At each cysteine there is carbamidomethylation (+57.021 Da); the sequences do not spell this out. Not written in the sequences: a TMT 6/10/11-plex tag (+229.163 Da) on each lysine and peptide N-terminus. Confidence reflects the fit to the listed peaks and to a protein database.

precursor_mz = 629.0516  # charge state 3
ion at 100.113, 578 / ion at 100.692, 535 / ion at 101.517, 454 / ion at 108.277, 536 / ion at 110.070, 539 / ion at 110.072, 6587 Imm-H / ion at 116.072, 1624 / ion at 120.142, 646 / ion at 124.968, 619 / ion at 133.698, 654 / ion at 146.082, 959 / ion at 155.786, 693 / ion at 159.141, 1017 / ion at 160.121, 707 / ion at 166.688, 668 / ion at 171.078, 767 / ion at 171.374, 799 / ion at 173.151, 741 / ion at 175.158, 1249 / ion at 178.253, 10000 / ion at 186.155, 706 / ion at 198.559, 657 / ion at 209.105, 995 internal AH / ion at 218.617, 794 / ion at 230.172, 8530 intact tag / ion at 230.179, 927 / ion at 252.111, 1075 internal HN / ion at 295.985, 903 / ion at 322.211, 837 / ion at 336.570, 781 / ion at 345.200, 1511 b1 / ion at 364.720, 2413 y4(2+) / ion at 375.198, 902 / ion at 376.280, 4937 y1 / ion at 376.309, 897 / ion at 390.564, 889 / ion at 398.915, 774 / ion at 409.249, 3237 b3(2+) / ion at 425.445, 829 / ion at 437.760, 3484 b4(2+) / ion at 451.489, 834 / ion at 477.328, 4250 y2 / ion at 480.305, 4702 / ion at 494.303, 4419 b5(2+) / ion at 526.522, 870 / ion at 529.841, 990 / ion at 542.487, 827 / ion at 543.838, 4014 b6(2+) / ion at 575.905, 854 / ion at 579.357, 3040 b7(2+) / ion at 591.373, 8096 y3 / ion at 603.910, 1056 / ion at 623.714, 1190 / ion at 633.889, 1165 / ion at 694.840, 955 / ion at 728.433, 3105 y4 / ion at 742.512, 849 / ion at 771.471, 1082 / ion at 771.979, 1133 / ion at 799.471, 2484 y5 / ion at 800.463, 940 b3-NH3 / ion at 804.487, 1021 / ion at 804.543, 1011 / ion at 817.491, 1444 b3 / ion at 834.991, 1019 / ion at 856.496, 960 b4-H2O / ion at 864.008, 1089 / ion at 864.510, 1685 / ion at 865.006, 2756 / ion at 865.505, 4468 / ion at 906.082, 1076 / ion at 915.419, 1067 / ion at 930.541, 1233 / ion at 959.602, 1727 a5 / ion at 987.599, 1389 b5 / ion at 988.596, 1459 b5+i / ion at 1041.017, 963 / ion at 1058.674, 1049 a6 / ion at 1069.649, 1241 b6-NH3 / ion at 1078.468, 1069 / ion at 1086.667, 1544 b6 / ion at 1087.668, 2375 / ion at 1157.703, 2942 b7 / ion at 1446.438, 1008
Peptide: DKDGIVAHNTK
Estimated probability: 90%
Runners-up: none in contention
Calculated mass: 1884.1037 Da
Bond coverage: 9 of 10
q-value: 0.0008
Protein: 4Fe-4S ferredoxin iron-sulfur binding domain protein (Dhaf_3360, B8G2M8)
Location: 122-132
Organism: Desulfitobacterium hafniense
Precursor neutral mass: 1884.133 Da
Stretches of unproven order: K2-D3

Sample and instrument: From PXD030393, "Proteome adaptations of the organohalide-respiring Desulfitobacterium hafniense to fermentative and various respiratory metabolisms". Source species: Desulfitobacterium hafniense DCB-2. Experimental condition: strain: DCB-2; material: cells; extract: OFF-Gel peptide fraction; fraction: 09. The proteins had been digested by trypsin. Fragmentation: HCD; instrument: Orbitrap Fusion Lumos.